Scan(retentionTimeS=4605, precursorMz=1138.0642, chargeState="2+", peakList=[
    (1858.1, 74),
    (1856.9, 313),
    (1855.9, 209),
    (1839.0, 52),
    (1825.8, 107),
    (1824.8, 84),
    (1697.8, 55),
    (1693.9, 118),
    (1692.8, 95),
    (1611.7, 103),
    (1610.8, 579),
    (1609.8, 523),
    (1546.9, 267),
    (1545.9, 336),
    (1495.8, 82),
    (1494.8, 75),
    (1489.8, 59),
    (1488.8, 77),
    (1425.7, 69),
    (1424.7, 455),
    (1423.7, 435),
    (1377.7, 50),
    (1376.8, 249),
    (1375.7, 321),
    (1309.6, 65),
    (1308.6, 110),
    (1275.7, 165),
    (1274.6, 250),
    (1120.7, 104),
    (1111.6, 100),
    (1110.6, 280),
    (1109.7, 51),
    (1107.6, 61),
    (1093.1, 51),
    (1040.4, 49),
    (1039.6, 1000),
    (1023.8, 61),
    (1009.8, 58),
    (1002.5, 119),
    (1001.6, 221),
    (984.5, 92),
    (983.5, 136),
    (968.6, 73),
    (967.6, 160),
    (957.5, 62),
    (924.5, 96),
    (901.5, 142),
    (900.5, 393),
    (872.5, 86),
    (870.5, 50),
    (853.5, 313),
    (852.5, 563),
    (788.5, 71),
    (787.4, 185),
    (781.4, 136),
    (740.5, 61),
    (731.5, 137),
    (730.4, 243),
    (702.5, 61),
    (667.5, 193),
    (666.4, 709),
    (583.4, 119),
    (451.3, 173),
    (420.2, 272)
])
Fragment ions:
420.2,b1+
451.3,y1+
583.4,b2+
666.4,y3+
667.5,y3+ 13C
702.5,a3+
730.4,b3+
731.5,b3+ 13C
781.4,y4+
787.4,b4+
788.5,b4+ 13C
852.5,y5+
853.5,y5+ 13C
872.5,a5+
900.5,b5+
901.5,b5+ 13C
967.6,y6+
968.6,y6+ 13C
983.5,b6-H2O+
984.5,b6-H2O+ 13C
1001.6,b6+
1002.5,b6+ 13C
1109.7,y7-H2O+
1110.6,y7-NH3+
1111.6,y7-NH3+ 13C
1120.7,a7+
1274.6,y8+
1275.7,y8+ 13C
1308.6,b8+
1309.6,b8+ 13C
1375.7,y9+
1376.8,y9+ 13C
1423.7,b9+
1424.7,b9+ 13C
1488.8,y10+
1489.8,y10+ 13C
1494.8,b10+
1495.8,b10+ 13C
1545.9,y11+
1546.9,y11+ 13C
1609.8,b11+
1610.8,b11+ 13C
1692.8,y12+
1693.9,y12+ 13C
1824.8,b13+
1825.8,b13+ 13C
1839.0,y13-NH3+
1855.9,y13+
Ranking:
1) [TMTpro]-DYFGLTFC[Carbamidomethyl]DADSQK[TMTpro], secure
PTMs: a TMTpro tag on the N-terminus, carbamidomethylation on C8 and a TMTpro tag on K14
Elemental formula: C89[13C]14H153N19[15N]4O32S
Calculated monoisotopic mass: 2274.1124 Da
Matched intensity: 82%
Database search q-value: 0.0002

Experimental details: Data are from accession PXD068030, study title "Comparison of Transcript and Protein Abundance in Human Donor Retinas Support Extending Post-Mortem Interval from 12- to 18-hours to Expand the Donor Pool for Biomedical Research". The sample was taken from Homo sapiens. The sample: material: retina (macular punch inferior to fovea); mixed in multiplex: post-mortem interval 12 h and 18 h, 7 donors; fraction: high pH fraction 29% acetonitrile. Cleaved with trypsin. Tandem mass spectra were obtained on Orbitrap Eclipse by means of CID fragmentation. Fragment m/z values are accurate only to about 0.5.